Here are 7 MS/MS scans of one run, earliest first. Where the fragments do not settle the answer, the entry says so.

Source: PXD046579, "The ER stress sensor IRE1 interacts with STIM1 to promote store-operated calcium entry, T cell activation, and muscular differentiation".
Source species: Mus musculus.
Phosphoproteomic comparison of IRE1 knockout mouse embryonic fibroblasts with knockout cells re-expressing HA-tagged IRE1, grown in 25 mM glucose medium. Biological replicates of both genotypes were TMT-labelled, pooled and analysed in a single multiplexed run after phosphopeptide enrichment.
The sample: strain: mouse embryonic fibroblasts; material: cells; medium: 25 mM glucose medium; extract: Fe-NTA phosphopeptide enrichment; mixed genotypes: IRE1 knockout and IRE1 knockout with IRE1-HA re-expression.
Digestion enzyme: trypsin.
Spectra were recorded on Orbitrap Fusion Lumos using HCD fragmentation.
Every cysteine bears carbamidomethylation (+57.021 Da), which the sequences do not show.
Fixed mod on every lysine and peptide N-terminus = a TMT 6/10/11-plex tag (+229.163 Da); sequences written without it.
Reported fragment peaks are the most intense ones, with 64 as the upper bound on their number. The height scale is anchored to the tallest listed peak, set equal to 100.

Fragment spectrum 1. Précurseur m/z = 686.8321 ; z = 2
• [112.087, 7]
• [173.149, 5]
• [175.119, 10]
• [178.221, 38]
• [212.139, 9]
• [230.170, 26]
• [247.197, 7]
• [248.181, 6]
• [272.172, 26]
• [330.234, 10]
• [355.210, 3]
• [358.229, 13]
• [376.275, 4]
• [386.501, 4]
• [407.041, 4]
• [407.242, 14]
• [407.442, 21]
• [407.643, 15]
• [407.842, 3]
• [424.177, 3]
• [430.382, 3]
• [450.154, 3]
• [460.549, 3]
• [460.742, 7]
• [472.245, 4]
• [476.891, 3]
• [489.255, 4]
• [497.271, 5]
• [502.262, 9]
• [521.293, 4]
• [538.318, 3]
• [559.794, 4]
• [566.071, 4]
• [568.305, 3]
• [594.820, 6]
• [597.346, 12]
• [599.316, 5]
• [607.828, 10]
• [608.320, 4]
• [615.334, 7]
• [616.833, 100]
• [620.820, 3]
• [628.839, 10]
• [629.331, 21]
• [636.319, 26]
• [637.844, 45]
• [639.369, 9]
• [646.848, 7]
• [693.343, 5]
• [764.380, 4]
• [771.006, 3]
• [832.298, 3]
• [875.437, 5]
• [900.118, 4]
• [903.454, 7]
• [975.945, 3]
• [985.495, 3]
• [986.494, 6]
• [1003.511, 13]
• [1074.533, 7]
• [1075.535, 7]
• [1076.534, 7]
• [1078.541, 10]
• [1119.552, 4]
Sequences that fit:
#1 QYDGART[+79.9663]PR - 99%
Elemental formula: C52[13C]4H91N17[15N]O20P
Theoretical neutral mass: 1371.6499 Da
Precursor error: -0.2 ppm
Protein's organism: Mus musculus
Peak annotations: precursor-H3PO4++ at 637.844 | b3 at 636.319 | y2 at 272.172 | whole tag at 230.170 | b7-H3PO4 at 1003.511 | b1 at 358.229 | a1 at 330.234 | y1 at 175.119 | b7-H3PO4++ at 502.262 | y6-H3PO4 at 639.369 | imm. R-NH3 at 112.087 | b6++ at 460.742 | b6-NH3 at 903.454 | b4 at 693.343 | b2 at 521.293 | b5 at 764.380 | a3 at 608.320 | y3-H3PO4 at 355.210

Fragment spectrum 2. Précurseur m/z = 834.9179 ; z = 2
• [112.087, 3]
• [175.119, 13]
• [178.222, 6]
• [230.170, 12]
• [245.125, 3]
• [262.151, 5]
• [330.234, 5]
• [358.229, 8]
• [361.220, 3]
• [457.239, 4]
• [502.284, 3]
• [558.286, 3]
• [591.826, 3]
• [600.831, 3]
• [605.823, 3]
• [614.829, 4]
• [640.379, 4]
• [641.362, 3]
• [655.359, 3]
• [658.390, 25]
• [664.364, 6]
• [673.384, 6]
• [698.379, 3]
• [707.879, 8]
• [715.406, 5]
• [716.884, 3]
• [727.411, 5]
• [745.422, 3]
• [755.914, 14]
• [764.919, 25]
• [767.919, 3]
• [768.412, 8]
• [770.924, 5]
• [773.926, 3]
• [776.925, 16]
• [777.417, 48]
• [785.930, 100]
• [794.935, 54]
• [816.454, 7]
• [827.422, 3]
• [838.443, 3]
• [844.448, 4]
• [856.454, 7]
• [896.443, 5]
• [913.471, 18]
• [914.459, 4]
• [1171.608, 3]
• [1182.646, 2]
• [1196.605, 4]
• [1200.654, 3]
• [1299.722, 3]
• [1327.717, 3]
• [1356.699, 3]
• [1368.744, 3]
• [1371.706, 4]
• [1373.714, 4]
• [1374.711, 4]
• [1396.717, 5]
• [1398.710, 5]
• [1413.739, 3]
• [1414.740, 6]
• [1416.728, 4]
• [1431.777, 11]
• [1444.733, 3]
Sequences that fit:
#1 QGSGRES[+79.9663]PSLVSR - 99%
Elemental formula: C62[13C]4H115N21[15N]O26P
Theoretical neutral mass: 1667.8195 Da
Precursor error: +1.0 ppm
Protein's organism: Mus musculus
Peak annotations: precursor-H3PO4++ at 785.930 | y6 at 658.390 | b7-H3PO4 at 913.471 | y1 at 175.119 | whole tag at 230.170 | b1 at 358.229 | a6 at 816.454 | y8-H3PO4 at 856.454 | y2 at 262.151 | y7-H3PO4 at 727.411 | b5 at 715.406 | a1 at 330.234 | b6 at 844.448 | y6-H2O at 640.379 | b7-H3PO4++ at 457.239 | b3 at 502.284 | b6-NH3 at 827.422 | b5-NH3 at 698.379 | y6-NH3 at 641.362 | b10-H3PO4++ at 605.823 | b11-H3PO4++ at 655.359 | y3 at 361.220 | imm. R-NH3 at 112.087 | y2-NH3 at 245.125

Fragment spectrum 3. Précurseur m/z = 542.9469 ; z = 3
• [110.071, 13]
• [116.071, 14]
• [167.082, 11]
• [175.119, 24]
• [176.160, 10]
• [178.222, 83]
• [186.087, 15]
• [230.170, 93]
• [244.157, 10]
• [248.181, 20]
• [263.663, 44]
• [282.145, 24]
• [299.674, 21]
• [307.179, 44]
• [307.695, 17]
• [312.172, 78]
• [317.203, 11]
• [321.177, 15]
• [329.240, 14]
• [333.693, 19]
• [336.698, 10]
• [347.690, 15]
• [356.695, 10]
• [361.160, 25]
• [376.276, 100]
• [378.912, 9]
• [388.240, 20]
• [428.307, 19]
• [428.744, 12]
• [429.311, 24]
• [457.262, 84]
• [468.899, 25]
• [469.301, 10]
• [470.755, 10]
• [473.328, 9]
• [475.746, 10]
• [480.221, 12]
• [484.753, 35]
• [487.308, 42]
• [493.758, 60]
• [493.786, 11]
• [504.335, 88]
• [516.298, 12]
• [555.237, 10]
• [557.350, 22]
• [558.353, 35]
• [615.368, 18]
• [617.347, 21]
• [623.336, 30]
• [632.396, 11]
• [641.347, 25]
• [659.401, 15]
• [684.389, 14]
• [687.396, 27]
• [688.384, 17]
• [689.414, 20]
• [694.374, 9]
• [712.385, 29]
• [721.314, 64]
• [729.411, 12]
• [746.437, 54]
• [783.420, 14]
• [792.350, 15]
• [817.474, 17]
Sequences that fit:
#1 SAS[+79.9663]PSAAGGQQK - 99%
Elemental formula: C59[13C]8H114N17[15N]2O25P
Theoretical neutral mass: 1625.8180 Da
Precursor error: +0.5 ppm
Protein's organism: Mus musculus
Peak annotations: y1 at 376.276 | whole tag at 230.170 | y2 at 504.335 | b3-H3PO4 at 457.262 | b5-H2O at 721.314 | y5 at 746.437 | y2-NH3 at 487.308 | b6-H3PO4 at 712.385 | b5-H3PO4 at 641.347 | y4 at 689.414 | b2 at 388.240 | y3-NH3 at 615.368 | y6 at 817.474 | b6-H2O at 792.350 | int AGG at 186.087 | b7-H3PO4 at 783.420 | y5-NH3 at 729.411 | y3 at 632.396 | b1 at 317.203 | y2-NH3++ at 244.157 | y4-NH3++ at 336.698 | b3 at 555.237

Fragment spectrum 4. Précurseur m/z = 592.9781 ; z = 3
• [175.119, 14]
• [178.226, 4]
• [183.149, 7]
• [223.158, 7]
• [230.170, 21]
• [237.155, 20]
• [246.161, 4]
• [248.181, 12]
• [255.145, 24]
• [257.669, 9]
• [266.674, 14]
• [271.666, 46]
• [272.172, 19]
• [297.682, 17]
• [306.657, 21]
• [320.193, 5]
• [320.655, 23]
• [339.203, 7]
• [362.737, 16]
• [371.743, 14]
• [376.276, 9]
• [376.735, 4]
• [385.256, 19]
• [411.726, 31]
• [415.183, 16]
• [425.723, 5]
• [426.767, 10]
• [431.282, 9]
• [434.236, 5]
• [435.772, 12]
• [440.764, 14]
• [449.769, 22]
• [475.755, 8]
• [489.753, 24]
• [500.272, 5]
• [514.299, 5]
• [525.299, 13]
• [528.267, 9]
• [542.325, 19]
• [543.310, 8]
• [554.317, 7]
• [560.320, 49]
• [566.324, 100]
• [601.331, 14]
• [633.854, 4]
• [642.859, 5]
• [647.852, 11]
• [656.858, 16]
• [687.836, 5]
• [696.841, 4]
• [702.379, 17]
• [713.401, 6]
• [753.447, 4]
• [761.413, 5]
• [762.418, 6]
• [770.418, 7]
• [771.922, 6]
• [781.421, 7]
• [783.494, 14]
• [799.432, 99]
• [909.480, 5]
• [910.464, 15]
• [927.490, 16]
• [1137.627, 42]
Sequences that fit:
#1 SRS[+79.9663]PLQPTSEIPR - 98%
Elemental formula: C70[13C]4H127N21[15N]O26P
Theoretical neutral mass: 1775.9134 Da
Precursor error: -0.5 ppm
Protein's organism: Mus musculus
Peak annotations: y7 at 799.432 | precursor-H3PO4+++ at 560.320 | b3-H3PO4++ at 271.666 | y10 at 1137.627 | b6++ at 489.753 | y2-NH3 at 255.145 | b3++ at 320.655 | whole tag at 230.170 | b2++ at 237.155 | y3 at 385.256 | y2 at 272.172 | b3-H3PO4 at 542.325 | y6 at 702.379 | int PTSE at 415.183 | y8 at 927.490 | y8-NH3 at 910.464 | b6-H3PO4++ at 440.764 | y1 at 175.119 | y5 at 601.331 | b10-H3PO4++ at 647.852 | int PTSEI at 528.267 | y7-H2O at 781.421 | int PLQ at 339.203 | b5++ at 425.723 | y4 at 514.299 | y8-H2O at 909.480 | b4-H3PO4++ at 320.193 | b10-H2O++ at 687.836 | b10++ at 696.841 | b5-H3PO4++ at 376.735

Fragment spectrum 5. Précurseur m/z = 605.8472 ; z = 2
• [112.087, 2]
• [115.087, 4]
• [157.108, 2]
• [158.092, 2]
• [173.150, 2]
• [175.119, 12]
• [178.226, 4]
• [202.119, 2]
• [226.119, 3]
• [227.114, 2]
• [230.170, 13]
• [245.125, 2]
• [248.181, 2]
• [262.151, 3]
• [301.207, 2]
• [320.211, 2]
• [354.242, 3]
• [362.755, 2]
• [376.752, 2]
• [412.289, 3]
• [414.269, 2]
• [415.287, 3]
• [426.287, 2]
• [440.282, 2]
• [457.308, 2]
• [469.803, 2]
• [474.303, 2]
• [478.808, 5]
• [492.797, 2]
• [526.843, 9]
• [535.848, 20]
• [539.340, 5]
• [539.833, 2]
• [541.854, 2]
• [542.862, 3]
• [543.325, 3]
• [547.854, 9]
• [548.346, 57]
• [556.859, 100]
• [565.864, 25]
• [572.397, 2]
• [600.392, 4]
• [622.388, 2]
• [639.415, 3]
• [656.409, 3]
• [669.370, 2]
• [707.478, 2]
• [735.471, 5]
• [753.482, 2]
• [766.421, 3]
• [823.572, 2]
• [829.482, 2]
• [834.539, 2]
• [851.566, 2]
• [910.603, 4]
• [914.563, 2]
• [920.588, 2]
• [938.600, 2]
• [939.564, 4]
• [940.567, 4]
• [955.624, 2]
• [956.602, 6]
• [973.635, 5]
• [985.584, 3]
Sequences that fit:
#1 ARLS[+79.9663]LVSR - 99%
Elemental formula: C46[13C]4H93N15[15N]O16P
Theoretical neutral mass: 1209.6798 Da
Precursor error: +0.1 ppm
Protein's organism: Mus musculus
Peak annotations: precursor-H3PO4++ at 556.859 | whole tag at 230.170 | y1 at 175.119 | y6-H3PO4 at 656.409 | b4-H3PO4 at 639.415 | y5-H3PO4 at 543.325 | y2 at 262.151 | y4 at 474.303 | b4-H3PO4++ at 320.211 | b7-H3PO4 at 938.600 | b1 at 301.207 | b5-H3PO4++ at 376.752 | y2-NH3 at 245.125 | y1-NH3 at 158.092 | b2 at 457.308 | b6-H3PO4 at 851.566 | b6-H3PO4++ at 426.287 | b7-H3PO4++ at 469.803 | b2-NH3 at 440.282 | imm. R-NH3 at 112.087 | y1-H2O at 157.108

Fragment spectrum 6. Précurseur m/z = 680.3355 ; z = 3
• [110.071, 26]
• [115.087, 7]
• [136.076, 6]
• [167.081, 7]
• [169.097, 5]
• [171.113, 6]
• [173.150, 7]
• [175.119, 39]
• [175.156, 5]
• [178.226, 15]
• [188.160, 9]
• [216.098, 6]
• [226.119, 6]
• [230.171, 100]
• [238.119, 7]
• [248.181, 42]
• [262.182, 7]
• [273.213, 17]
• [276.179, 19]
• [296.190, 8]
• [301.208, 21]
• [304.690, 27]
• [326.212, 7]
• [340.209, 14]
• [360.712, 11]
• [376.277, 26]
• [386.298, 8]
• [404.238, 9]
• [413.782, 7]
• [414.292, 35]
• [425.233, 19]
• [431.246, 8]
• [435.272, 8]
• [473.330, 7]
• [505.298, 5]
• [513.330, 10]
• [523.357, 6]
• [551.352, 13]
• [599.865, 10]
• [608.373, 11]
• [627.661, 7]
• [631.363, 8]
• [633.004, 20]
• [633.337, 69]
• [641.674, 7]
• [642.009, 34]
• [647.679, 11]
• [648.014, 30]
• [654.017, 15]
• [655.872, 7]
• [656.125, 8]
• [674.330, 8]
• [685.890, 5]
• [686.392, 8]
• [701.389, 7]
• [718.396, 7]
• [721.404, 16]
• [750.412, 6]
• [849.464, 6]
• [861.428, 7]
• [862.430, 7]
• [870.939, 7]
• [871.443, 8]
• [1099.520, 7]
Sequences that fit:
#1 ALHGAQTS[+79.9663]DEERFLR - 70%
#2 ALHGAQT[+79.9663]SDEERFLR - 30%
Protein's organism: Mus musculus
Peak annotations, taking the likeliest candidate: whole tag at 230.171 | y1 at 175.119 | b2 at 414.292 | b4++ at 304.690 | imm. H at 110.071 | b1 at 301.208 | y6++ at 425.233 | b3++ at 276.179 | a1 at 273.213 | b5++ at 340.209 | b3 at 551.352 | y5++ at 360.712 | precursor-H3PO4+++ at 647.679 | b4 at 608.373 | b6++ at 404.238 | precursor-H2O+++ at 674.330 | a2 at 386.298 | y4++ at 296.190 | y3 at 435.272 | a3 at 523.357 | y6 at 849.464

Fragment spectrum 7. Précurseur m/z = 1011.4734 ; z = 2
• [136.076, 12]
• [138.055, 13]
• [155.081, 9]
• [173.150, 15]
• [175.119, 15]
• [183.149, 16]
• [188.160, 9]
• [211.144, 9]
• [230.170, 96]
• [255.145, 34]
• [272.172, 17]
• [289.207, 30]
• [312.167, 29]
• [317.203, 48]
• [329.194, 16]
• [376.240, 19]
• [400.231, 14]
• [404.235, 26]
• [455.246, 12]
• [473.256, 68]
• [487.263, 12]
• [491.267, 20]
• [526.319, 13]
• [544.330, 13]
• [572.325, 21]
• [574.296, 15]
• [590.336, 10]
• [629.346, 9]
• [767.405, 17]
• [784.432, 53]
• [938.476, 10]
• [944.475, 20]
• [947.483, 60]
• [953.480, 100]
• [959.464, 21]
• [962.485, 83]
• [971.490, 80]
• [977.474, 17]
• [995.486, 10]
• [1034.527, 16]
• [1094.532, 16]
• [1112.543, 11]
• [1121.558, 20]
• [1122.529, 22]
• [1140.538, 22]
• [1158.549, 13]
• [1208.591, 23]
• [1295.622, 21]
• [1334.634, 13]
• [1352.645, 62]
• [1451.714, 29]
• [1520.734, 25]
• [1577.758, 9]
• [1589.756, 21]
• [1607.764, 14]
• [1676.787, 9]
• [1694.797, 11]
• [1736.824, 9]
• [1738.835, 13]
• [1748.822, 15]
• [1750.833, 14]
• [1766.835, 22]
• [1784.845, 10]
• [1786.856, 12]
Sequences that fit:
#1 SSS[+79.9663]VGSSSSYPISSAGPR - 85%
#2 SSSVGS[+79.9663]SSSYPISSAGPR - 15%
Elemental formula: C78[13C]4H134N22[15N]O34P
Theoretical neutral mass: 2020.9306 Da
Precursor error: +0.8 ppm
Protein's organism: Mus musculus
Peak annotations, taking the likeliest candidate: whole tag at 230.170 | precursor-H3PO4++ at 962.485 | b3-H3PO4 at 473.256 | y14 at 1352.645 | y8 at 784.432 | b1 at 317.203 | y2-NH3 at 255.145 | a1 at 289.207 | y15 at 1451.714 | y3-NH3 at 312.167 | b2 at 404.235 | y16-H3PO4 at 1520.734 | y12 at 1208.591 | b10-H3PO4 at 1140.538 | b4-H3PO4 at 572.325 | y13 at 1295.622 | y11 at 1121.558 | a2 at 376.240 | b9-H3PO4 at 977.474 | y2 at 272.172 | y8-NH3 at 767.405 | y10 at 1034.527 | int PI-CO at 183.149 | y3 at 329.194 | y6 at 574.296 | y1 at 175.119 | y17-H3PO4 at 1607.764 | y4 at 400.231 | y14-H2O at 1334.634 | y5 at 487.263 | imm. Y at 136.076 | int PI at 211.144 | b5-H3PO4 at 629.346 | int GP at 155.081